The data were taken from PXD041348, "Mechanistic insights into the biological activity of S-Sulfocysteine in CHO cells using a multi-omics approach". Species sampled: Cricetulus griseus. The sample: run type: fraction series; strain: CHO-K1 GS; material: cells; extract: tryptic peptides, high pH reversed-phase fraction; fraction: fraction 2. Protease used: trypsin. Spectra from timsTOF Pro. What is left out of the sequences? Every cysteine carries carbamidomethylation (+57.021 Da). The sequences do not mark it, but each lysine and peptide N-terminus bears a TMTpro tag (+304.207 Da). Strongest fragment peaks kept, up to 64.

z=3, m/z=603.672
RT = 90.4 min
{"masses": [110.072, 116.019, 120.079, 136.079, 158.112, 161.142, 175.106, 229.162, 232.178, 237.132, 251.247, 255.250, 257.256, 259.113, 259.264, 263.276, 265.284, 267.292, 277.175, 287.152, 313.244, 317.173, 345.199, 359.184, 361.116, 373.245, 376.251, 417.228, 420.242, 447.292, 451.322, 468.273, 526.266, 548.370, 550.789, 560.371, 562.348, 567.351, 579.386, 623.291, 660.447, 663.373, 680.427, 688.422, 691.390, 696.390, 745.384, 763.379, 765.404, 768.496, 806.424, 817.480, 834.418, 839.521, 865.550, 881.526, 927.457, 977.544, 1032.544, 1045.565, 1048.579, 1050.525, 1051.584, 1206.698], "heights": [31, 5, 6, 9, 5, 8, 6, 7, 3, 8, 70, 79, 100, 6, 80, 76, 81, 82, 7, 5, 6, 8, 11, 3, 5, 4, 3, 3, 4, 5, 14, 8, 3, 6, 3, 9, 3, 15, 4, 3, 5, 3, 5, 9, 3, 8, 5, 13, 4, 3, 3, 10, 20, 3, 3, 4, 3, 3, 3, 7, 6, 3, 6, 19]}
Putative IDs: {"AALQENGCLPK": "90%"}
Modified residues: only the fixed ones; Calculated monoisotopic mass: 1808.0111 Da; Bonds covered: 7 of 10; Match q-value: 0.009; Source protein: Leucine-rich PPR motif-containing protein, mitochondrial (Lrpprc, G3GV47)
Assignments: b1+ = 376.25, b2+ = 447.29, y1+ = 451.32, y2+ = 548.37, b3+ = 560.37, b4+ = 688.42, b5+ = 817.48